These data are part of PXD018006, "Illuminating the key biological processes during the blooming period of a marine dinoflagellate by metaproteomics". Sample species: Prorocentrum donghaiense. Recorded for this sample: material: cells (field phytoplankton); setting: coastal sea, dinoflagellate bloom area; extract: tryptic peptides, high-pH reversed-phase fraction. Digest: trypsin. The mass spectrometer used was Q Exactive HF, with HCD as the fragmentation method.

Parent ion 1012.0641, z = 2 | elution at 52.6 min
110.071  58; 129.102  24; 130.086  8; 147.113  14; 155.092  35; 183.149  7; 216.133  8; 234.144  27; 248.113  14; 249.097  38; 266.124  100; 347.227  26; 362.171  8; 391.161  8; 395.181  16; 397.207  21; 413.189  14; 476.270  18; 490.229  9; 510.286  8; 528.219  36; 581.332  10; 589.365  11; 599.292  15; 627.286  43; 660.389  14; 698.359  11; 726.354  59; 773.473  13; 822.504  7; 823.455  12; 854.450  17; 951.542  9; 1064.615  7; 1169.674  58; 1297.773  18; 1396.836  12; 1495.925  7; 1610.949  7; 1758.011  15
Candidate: HQFDVVKPLADIALELSK (99%)
Modifications: none; Formula: C93H151N23O27; Error: -0.7 ppm; Explained intensity: 87%; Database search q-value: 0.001; Protein: PABC domain-containing protein (PCOR1329_LOCUS44584, A0ABN9U2D2); Residues: 313-330
Peaks accounted for: imm. H at 110.07, y1-18 at 129.10, y1-17 at 130.09, y1 at 147.11, y2-18 at 216.13, y2 at 234.14, b2-18 at 248.11, b2-17 at 249.10, b2 at 266.12, y3 at 347.23, internal FDV at 362.17, internal QFD at 391.16, b3-18 at 395.18, internal PLAD at 397.21, b3 at 413.19, y4 at 476.27, internal QFDV at 490.23, b4 at 528.22, internal PLADIA at 581.33, a5 at 599.29, b5 at 627.29, y6 at 660.39, a6 at 698.36, b6 at 726.35, y7 at 773.47, b7 at 854.45, y11 at 1169.67, y12 at 1297.77, y13 at 1396.84, y16 at 1758.01